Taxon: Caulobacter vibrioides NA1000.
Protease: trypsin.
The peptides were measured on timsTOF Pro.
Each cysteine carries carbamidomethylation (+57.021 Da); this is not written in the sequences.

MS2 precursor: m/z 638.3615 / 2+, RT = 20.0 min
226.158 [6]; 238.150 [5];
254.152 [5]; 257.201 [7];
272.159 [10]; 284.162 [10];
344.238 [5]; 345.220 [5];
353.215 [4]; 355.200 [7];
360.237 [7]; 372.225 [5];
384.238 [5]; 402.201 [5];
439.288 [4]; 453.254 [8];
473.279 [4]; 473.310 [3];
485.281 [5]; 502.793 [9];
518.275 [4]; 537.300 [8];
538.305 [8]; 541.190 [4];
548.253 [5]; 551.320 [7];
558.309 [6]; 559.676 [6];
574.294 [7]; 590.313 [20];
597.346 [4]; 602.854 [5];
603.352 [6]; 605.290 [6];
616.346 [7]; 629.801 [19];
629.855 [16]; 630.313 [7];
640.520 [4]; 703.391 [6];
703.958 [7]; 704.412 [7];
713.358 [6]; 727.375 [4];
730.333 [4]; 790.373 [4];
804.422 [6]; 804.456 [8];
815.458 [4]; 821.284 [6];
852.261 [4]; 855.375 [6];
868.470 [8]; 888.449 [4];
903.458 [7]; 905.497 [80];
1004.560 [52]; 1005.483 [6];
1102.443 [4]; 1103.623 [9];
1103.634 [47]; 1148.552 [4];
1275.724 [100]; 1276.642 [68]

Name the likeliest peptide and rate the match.
* ATVVTTIEADKK [very strong]

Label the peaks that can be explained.
b(3)-H2O (254.152), b(3) (272.159), b(4)-H2O (353.215), y(3)-H2O (372.225), y(8)++ (453.254), y(9)++ (502.793), y(5) (590.313), y(11)++ (602.854), y(11)++ iso1 (603.352), parent-NH3++ (629.855), y(6) (703.391), y(7) (804.456), b(8) (815.458), b(9)-H2O (868.470), y(8) (905.497), y(9) (1004.560), y(10) (1103.634), parent (1275.724)